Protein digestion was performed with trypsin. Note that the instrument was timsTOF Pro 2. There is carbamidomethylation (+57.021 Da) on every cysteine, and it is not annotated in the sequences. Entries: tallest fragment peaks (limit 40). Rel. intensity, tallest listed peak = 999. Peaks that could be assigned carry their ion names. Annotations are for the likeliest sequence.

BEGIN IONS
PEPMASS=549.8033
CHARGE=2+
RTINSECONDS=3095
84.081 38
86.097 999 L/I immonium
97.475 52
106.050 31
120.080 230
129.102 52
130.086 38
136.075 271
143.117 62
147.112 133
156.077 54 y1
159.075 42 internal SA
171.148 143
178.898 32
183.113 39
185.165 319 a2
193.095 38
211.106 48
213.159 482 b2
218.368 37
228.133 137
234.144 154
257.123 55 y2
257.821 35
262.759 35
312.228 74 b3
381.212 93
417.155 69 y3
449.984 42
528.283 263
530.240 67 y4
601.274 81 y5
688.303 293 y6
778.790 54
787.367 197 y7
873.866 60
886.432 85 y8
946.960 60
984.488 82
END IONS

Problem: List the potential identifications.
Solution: {"VLVVSALCTH": "secure"}